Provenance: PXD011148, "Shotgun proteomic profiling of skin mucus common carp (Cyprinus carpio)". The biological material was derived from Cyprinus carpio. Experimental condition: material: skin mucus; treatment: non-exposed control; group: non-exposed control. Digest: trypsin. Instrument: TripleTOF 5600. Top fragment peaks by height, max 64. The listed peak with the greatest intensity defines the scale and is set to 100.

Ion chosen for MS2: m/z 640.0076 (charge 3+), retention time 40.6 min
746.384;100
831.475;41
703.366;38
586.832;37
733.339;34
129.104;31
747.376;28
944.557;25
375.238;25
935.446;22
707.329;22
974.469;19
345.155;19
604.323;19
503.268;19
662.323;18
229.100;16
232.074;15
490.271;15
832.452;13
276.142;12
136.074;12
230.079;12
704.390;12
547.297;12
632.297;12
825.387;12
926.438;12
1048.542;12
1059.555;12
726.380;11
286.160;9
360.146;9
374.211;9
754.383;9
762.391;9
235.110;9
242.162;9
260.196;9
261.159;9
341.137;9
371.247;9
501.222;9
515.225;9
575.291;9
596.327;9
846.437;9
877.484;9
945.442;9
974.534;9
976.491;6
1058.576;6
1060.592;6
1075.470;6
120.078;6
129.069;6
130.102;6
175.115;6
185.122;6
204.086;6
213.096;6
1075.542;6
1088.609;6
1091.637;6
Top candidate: TIRYPDPMIKVNDTVR, strong, 90%
Modified residues: none
Molecular formula: C84H140N24O25S
Error: -6.9 ppm
Matched intensity: 35%
Bond coverage: 7 of 15
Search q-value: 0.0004
Precursor neutral mass: 1917.001 Da
Residues the ladder does not order: T1-R3, Y4-D6, P7-M8, V11-N12, T14-R16
Assignments:
y3	375.238
y4	490.271
y6	703.366
y7	831.475
y8	944.557
y10 2+	586.832
b3	371.247
b6	746.384
b8	974.469
y9-NH3	1058.576
imm. Y	136.074